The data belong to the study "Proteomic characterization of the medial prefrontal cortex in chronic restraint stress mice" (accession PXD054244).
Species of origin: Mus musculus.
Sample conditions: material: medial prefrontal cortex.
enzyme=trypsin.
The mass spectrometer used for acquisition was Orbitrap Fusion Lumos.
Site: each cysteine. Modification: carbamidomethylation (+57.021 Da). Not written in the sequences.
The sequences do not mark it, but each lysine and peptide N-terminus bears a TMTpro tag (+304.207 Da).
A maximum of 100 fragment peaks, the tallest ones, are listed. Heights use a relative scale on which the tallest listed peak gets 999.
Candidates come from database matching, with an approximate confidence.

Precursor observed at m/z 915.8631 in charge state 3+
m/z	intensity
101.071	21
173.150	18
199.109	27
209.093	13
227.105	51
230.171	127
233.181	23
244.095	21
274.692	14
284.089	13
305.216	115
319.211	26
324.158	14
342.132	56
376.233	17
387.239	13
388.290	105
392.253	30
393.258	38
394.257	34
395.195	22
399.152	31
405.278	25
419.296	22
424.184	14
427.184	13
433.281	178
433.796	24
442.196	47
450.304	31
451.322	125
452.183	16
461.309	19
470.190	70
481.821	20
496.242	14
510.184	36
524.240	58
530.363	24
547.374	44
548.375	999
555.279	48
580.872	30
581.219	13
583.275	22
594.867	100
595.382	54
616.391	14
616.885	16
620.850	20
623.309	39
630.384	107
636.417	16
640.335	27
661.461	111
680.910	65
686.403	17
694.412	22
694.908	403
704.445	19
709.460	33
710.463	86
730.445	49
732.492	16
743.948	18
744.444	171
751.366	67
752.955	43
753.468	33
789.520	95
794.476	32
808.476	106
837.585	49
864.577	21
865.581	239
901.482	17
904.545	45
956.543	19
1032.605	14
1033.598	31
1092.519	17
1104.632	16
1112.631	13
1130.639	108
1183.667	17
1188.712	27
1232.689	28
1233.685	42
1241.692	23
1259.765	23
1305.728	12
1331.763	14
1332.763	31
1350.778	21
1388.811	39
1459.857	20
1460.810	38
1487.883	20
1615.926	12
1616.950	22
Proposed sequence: QKPPEAEVQPEDGALPK
Conf.: 0.99
Modified residues: only the fixed ones
Elemental formula: C104[13C]21H204N24[15N]6O37
Calculated monoisotopic mass: 2744.5530 Da
Mass error: +5.3 ppm
Bond coverage: 15 of 16
Protein: A-kinase anchor protein 5 (Akap5, D3YVF0)
Protein positions: 96-112
Precursor neutral mass: 2744.567 Da
Stretches of unproven order: P4-E5
Peak identities:
y2	548.375
b7²⁺	694.908
b2	865.581
b1	433.281
b8²⁺	744.444
y1	451.322
intact tag	305.216
y3	661.461
y8	1130.639
b6²⁺	630.384
b9²⁺	808.476
b5²⁺	594.867
y5	789.520
int(QPED)	470.190
int(PPEAE)	524.240
int(PED)	342.132
int(PE)	227.105
a2	837.585
y6	904.545
int(PPEAEV)	623.309
b7	1388.811
int(PEDG)	399.152
y7	1033.598
int(PE-CO)	199.109
b5	1188.712
a1	405.278
y2-H2O	530.363
b6	1259.765
y9-NH3	1241.692
int(PEDGAL)	583.275
int(PPEA)	395.195
int(DGA)	244.095
immonium Q	101.071
y9-H2O²⁺	620.850
b8	1487.883
b3²⁺	481.821
b7-NH3²⁺	686.403
y4	732.492
int(PPE)	324.158
y2²⁺	274.692
y8-H2O	1112.631
int(PE-H2O)	209.093
int(PEAE)	427.184
b9	1615.926